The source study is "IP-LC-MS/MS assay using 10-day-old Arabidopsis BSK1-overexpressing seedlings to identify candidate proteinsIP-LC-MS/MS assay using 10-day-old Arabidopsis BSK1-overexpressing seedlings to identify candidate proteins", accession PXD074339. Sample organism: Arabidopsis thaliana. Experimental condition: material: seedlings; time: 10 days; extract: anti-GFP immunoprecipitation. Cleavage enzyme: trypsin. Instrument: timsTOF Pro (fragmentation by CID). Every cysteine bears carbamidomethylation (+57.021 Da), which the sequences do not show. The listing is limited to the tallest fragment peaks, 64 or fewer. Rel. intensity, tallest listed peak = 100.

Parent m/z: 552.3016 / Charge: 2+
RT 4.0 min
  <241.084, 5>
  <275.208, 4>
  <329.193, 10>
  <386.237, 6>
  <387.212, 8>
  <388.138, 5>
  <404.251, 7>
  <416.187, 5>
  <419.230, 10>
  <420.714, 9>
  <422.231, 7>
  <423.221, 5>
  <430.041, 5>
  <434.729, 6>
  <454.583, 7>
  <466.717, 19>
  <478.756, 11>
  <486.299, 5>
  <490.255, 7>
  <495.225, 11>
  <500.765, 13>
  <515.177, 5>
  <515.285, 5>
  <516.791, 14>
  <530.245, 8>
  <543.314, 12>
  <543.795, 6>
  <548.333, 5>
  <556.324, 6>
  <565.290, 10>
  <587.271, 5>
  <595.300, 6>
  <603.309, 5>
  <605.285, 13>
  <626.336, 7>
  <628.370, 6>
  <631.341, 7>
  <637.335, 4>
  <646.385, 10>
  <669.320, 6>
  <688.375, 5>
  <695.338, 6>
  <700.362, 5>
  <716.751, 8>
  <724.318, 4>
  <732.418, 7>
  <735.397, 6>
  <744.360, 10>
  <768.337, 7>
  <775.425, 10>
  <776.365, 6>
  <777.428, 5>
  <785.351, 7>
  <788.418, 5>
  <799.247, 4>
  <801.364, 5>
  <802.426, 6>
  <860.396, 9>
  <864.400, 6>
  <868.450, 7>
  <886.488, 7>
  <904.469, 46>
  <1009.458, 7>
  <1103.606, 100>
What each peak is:
275.21: y2 +KK
404.25: y3 +E
646.39: y5 +EI
775.43: y6 +E
904.47: y7 +E
516.79: y8^2 +K
587.27: b5
700.36: b6 +I
386.24: y3-18
628.37: y5-18
543.80: prec-17^2
1103.61: prec
Best hit: AKEEEIEKK
Estimated probability: 0.99
Not ruled out: -
PTMs: none
Formula: C47H82N12O18
Monoisotopic mass: 1102.5870 Da
Precursor error: +1.5 ppm
Matched intensity: 37%
Stretches of unproven order: none